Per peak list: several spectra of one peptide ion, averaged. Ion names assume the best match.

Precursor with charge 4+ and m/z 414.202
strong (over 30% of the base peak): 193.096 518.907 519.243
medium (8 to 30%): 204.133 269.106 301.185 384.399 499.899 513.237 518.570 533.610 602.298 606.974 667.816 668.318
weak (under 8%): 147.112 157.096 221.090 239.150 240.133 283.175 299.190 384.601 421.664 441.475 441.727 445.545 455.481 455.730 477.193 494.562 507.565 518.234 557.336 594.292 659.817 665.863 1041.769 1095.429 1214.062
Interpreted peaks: 147.11: y1, 204.13: y2, 301.19: y3, 594.29: y9++, 667.82: y10++, 445.55: y10+++, 499.90: y11+++, 518.91: y12+++, 157.10: b2, 283.18: y3-H2O, 519.24: y12+++ iso1, 668.32: y10++ iso1
Hits:
- VGYM(ox)HWYQQK(ox)PGK | 40%
- VGYMHW(ox)YQQK(ox)PGK | 40%
- VGYMH(ox)WYQQK(ox)PGK | 20%
Positional isomers that this scan does not fully resolve.

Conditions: Fragmented by HCD.